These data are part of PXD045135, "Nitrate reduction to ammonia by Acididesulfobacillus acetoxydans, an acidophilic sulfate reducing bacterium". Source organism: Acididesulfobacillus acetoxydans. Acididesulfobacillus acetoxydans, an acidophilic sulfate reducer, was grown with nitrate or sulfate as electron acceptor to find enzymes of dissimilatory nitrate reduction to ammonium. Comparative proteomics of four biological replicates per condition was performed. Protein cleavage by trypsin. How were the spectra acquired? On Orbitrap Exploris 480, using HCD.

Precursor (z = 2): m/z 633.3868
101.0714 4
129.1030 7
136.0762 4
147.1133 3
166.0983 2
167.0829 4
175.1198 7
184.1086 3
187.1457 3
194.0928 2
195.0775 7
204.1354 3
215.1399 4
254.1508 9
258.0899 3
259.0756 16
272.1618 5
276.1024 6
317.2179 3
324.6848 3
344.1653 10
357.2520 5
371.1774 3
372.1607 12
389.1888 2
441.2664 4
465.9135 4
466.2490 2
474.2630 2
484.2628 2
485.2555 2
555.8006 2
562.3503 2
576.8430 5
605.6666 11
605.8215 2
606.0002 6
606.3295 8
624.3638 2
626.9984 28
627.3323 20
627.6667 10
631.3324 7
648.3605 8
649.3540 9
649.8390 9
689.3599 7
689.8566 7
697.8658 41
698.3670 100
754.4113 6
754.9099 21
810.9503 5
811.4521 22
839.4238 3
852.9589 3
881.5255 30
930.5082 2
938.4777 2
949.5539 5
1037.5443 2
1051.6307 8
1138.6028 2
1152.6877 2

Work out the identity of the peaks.
147.11 is y(1) | 204.14 is y(2) | 317.22 is y(3) | 881.53 is y(8) | 441.27 is y(8)++ | 1051.63 is y(10) | 1152.69 is y(11) | 576.84 is y(11)++ | 215.14 is b(2) | 272.16 is b(3) | 949.55 is b(9) | 129.10 is y(1)-H2O | 254.15 is b(3)-H2O | 187.15 is a(2)

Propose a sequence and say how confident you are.
- LTGLPVRPDIGK | very high

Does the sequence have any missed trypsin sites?
No missed sites.